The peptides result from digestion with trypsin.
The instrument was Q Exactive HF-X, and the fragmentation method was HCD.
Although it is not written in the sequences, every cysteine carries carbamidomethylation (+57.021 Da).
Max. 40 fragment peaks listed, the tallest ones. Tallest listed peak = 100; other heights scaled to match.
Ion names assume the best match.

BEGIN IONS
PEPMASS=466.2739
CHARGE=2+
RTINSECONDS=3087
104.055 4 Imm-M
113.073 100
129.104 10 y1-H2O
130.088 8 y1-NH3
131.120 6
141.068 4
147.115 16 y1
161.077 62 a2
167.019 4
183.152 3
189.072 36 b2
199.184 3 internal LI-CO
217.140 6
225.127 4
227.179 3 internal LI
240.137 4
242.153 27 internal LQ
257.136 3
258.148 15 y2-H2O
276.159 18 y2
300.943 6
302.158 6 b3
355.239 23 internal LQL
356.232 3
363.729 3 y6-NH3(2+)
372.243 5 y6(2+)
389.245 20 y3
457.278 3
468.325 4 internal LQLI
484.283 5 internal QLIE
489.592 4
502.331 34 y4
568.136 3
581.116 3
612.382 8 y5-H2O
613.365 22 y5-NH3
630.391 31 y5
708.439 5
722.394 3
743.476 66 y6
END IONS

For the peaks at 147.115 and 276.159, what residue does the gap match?
It works out to 129.044, which fits glutamate (E) (residue mass 129.043).

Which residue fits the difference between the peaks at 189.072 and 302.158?
Peak-to-peak difference 113.086; matches leucine or isoleucine (L/I), residue mass 113.084.

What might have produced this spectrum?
{"GMLQLIEK": 0.99}